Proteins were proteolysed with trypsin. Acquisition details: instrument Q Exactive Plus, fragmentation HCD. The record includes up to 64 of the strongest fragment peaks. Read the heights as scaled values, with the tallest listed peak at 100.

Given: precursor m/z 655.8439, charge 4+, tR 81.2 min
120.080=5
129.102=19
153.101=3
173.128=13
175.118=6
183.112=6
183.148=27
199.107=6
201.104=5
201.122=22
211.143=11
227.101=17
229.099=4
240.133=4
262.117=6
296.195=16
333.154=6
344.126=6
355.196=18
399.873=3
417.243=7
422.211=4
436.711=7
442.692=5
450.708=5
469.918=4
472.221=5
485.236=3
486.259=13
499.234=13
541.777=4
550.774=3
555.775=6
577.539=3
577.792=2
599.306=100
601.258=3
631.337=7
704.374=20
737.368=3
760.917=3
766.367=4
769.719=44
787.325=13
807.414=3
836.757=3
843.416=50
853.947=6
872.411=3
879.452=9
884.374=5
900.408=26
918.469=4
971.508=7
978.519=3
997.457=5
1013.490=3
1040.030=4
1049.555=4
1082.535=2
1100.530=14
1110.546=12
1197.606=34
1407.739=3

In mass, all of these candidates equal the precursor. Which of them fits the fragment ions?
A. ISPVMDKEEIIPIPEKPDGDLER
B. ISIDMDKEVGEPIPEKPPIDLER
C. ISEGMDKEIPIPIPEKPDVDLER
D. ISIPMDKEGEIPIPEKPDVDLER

The answer is D.

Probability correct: 0.99
Identified fragments: 173.128 is a2, 175.118 is y1, 183.112 is b2-H2O, 183.148 is IP-CO internal, 199.107 is PE-CO internal, 201.104 is PM-CO internal, 201.122 is b2, 211.143 is IP internal, 227.101 is PE internal, 229.099 is PM internal, 296.195 is b3-H2O, 344.126 is PMD internal, 355.196 is PEK internal, 399.873 is y10(3+), 417.243 is y3, 422.211 is y7(2+), 469.918 is y12(3+), 472.221 is PMDK internal, 486.259 is y8(2+), 541.777 is y9-H2O(2+), 577.539 is y20(4+), 577.792 is y20(4+) M+1, 599.306 is y10(2+), 601.258 is PMDKE internal, 631.337 is y5, 704.374 is y12(2+), 737.368 is y19(3+), 760.917 is y13(2+), 769.719 is y20(3+), 807.414 is y21(3+), 843.416 is y7, 853.947 is y15(2+), 918.469 is y16(2+), 971.508 is y8, 1040.030 is y18(2+), 1100.530 is b10, 1197.606 is y10, 1407.739 is y12
Probably mixed in: FNAVLDIYEAR/2 at m/z 655.84, with 262.117 is b2, 333.154 is b3, 766.367 is y6, 879.452 is y7, 978.519 is y8, 1049.555 is y9